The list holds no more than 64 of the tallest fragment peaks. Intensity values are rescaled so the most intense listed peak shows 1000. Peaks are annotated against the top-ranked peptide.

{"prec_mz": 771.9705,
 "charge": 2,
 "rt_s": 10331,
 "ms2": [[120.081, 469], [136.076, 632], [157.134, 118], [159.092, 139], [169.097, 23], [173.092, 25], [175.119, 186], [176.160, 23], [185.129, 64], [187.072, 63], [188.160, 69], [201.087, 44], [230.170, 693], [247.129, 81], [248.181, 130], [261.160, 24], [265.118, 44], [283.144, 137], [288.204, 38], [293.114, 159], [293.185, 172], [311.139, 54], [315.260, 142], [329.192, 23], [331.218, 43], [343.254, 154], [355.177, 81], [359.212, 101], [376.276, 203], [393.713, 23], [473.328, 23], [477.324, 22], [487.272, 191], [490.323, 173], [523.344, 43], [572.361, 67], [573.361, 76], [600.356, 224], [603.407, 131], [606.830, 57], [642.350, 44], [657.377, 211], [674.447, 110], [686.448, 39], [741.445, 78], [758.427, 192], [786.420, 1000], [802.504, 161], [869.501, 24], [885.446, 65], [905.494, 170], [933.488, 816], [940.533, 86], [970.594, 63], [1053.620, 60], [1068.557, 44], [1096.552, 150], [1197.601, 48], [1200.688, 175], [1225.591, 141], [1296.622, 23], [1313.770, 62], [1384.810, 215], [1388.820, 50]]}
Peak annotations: y1 = 175.119 | y2 = 288.204 | y6 = 741.445 | y7 = 869.501 | y8 = 940.533 | y9 = 1053.620 | y10 = 1200.688 | b1 = 343.254 | b2 = 490.323 | b3 = 603.407 | b4 = 674.447 | b5 = 802.504 | b7 = 970.594 | a1 = 315.260 | internal-PAW = 355.177 | imm(F) = 120.081 | imm(W) = 159.092 | intact tag = 230.170
ID: [+229.1629]-IFIAQPAWVLR, almost certain
Elemental formula: C73[13C]4H120N17[15N]O15 | Monoisotopic mass: 1541.9285 Da | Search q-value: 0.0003 | Protein: DnaJ homolog subfamily C member 13 (DNAJC13, O75165) | Observed mass: 1541.926 Da | Order not shown by the fragments: P6-A7, W8-V9

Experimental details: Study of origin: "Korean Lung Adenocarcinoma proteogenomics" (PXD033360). The sample originates from Homo sapiens. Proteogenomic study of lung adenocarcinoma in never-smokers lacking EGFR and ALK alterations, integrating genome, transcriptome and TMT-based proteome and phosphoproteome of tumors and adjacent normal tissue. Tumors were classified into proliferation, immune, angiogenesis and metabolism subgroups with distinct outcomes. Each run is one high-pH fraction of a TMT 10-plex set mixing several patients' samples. Sample details: material: lung tissue; clinical group: never-smoker lung adenocarcinoma without EGFR or ALK alteration; extract: tryptic peptides, high-pH reversed-phase fraction, global proteome; fraction: 10. Protease: trypsin. These are HCD spectra acquired on Q Exactive.